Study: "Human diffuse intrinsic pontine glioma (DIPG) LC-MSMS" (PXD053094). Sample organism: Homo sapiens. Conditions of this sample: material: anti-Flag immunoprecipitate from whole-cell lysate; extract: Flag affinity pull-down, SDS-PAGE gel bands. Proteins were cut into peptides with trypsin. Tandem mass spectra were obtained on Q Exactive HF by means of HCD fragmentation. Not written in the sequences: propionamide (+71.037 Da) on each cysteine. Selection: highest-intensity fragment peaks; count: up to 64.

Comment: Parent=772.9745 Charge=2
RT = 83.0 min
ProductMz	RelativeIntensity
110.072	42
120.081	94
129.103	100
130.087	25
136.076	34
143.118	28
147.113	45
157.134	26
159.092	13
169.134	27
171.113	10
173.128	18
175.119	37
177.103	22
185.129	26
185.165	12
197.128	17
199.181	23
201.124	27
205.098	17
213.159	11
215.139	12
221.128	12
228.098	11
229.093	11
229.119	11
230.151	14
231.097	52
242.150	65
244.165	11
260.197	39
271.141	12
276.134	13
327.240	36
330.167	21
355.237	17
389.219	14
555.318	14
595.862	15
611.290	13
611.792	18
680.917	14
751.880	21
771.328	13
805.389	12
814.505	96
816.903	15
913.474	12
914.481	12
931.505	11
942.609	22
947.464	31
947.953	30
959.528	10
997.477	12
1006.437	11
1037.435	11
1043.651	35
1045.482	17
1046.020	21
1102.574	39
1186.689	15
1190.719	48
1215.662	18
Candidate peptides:
#1 ALGIFTKPSLSAVLK	0.99
Elemental formula: C73H125N17O19 | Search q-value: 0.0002 | From protein: Sacsin (SACS, Q9NZJ4) | Protein positions: 1212-1226 | Observed mass: 1543.934 Da | Order taken from the database: A1-L2, P8-A12
Annotated peaks:
| m/z | ion |
|---|---|
| 120.081 | imm. F |
| 129.103 | y_1-H2O |
| 130.087 | y_1-NH3 |
| 147.113 | y_1 |
| 157.134 | a_2 |
| 185.129 | b_2 |
| 242.150 | b_3 |
| 260.197 | y_2 |
| 327.240 | a_4 |
| 355.237 | b_4 |
| 555.318 | int PSLSAV |
| 595.862 | y_11^2 |
| 680.917 | y_13^2 |
| 814.505 | y_8 |
| 942.609 | y_9 |
| 1043.651 | y_10 |
| 1186.689 | b_12 |
| 1190.719 | y_11 |